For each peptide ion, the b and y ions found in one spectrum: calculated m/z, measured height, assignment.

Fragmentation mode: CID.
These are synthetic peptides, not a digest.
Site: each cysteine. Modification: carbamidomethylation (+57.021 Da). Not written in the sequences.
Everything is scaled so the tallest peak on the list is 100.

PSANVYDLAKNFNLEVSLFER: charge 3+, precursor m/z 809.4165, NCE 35
    256.129; 2 b3+
    304.162; 3 y2+
    370.172; 8 b4+
    451.230; 17 y3+
    469.241; 15 b5+
    564.314; 13 y4+
    587.299; 3 b11++
    627.330; 1 y10++
    632.304; 10 b6+
    651.346; 49 y5+
    660.833; 4 b12++
    684.351; 2 y11++
    717.854; 7 b13++
    747.331; 17 b7+
    748.399; 25 y12++
    750.414; 46 y6+
    774.396; 15 b14++
    783.917; 18 y13++
    838.918; 12 b15++
    840.459; 28 y14++
    860.415; 8 b8+
    879.457; 56 y7+
    888.452; 14 b16++
    897.973; 25 y15++
    931.452; 18 b9+
    979.505; 100 y16++
    988.510; 5 b18++
    992.541; 26 y8+
    1029.039; 21 y17++
    1059.547; 5 b10+
    1062.044; 2 b19++
    1086.060; 24 y18++
    1106.584; 17 y9+
    1121.579; 35 y19++
    1126.565; 4 b20++
    1165.095; 22 y20++
    1173.590; 2 b11+
    1253.652; 7 y10+
    1320.658; 2 b12+
    1367.695; 9 y11+

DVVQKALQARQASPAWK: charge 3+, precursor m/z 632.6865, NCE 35
    215.103; 12 b2+
    314.171; 7 b3+
    333.192; 9 y2+
    442.230; 4 b4+
    472.259; 3 y8++
    501.282; 12 y4+
    507.778; 8 y9++
    555.325; 5 b10++
    570.325; 5 b5+
    571.807; 13 y10++
    588.314; 7 y5+
    619.354; 3 b11++
    641.362; 5 b6+
    654.873; 8 b12++
    659.351; 3 y6+
    663.867; 55 y12++
    698.389; 6 b13++
    727.915; 100 y13++
    746.915; 3 b14++
    754.446; 4 b7+
    782.434; 37 b15++
    787.410; 4 y7+
    791.944; 92 y14++
    841.478; 65 y15++
    875.473; 18 b16++
    882.504; 2 b8+
    1014.548; 1 y9+
    1109.643; 3 b10+

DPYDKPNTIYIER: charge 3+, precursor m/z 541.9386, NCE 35
    175.119; 1 y1+
    213.087; 6 b2+
    290.658; 7 y4++
    304.162; 4 y2+
    347.200; 2 y5++
    358.666; 1 b6++
    376.150; 6 b3+
    417.246; 18 y3+
    466.211; 11 b8++
    491.177; 9 b4+
    522.753; 5 b9++
    567.319; 4 y9++
    580.309; 100 y4+
    604.285; 4 b10++
    619.272; 2 b5+
    624.833; 28 y10++
    693.393; 8 y5+
    706.364; 72 y11++
    754.891; 2 y12++
    794.441; 1 y6+
    830.368; 2 b7+
    931.416; 13 b8+
    1005.536; 4 y8+
    1044.500; 4 b9+

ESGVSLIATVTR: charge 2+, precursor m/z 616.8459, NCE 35
    217.082; 1 b2+
    274.103; 3 b3+
    276.167; 13 y2+
    373.172; 12 b4+
    375.235; 19 y3+
    460.204; 5 b5+
    476.283; 42 y4+
    480.298; 1 y9++
    508.809; 1 y10++
    547.320; 100 y5+
    552.325; 1 y11++
    573.288; 18 b6+
    660.404; 96 y6+
    686.372; 17 b7+
    757.409; 11 b8+
    773.488; 33 y7+
    858.457; 6 b9+
    860.520; 92 y8+
    957.525; 2 b10+
    959.588; 6 y9+
    1016.610; 6 y10+
    1058.573; 2 b11+

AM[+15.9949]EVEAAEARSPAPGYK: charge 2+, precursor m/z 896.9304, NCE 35
    310.176; 7 y2+
    348.122; 7 b3+
    367.198; 7 y3+
    447.191; 7 b4+
    464.250; 100 y4+
    535.287; 4 y5+
    576.233; 7 b5+
    609.317; 15 y12++
    632.340; 15 y6+
    647.271; 7 b6+
    673.839; 11 y13++
    718.308; 15 b7+
    719.372; 26 y7+
    723.373; 37 y14++
    742.346; 4 b15++
    787.894; 22 y15++
    823.878; 19 b16++
    847.350; 19 b8+
    861.412; 7 y16++
    875.473; 30 y8+
    946.510; 48 y9+
    1074.488; 19 b10+
    1075.553; 41 y10+
    1146.590; 33 y11+
    1161.521; 15 b11+
    1217.627; 37 y12+
    1329.610; 85 b13+
    1346.670; 26 y13+
    1445.738; 4 y14+
    1646.748; 4 b16+

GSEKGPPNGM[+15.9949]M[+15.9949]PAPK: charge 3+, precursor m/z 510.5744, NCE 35
    244.166; 59 y2+
    278.640; 3 b6++
    315.203; 3 y3+
    327.166; 12 b7++
    353.667; 19 y6++
    382.177; 34 y7++
    384.188; 25 b8++
    402.198; 16 b4+
    412.255; 59 y4+
    439.199; 6 y8++
    459.220; 25 b5+
    486.216; 22 b10++
    487.725; 19 y9++
    536.252; 31 y10++
    556.273; 56 b6+
    559.291; 44 y5+
    564.762; 72 y11++
    608.260; 6 b12++
    628.810; 25 y12++
    643.779; 59 b13++
    653.325; 16 b7+
    692.305; 12 b14++
    693.331; 100 y13++
    706.326; 16 y6+
    763.348; 31 y7+
    767.368; 16 b8+
    824.390; 3 b9+
    877.391; 9 y8+

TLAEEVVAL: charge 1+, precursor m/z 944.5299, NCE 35
    415.219; 2 b4+
    530.318; 2 y5+
    544.261; 5 b5+
    643.330; 39 b6+
    659.361; 1 y6+
    730.398; 2 y7+
    742.398; 77 b7+
    813.435; 100 b8+

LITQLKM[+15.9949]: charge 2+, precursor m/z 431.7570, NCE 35
    166.053; 7 y1+
    227.175; 29 b2+
    294.148; 4 y2+
    318.673; 9 y5++
    328.223; 4 b3+
    375.215; 2 y6++
    407.232; 6 y3+
    456.282; 2 b4+
    535.291; 6 y4+
    569.366; 8 b5+
    636.339; 100 y5+
    697.461; 11 b6+
    749.423; 2 y6+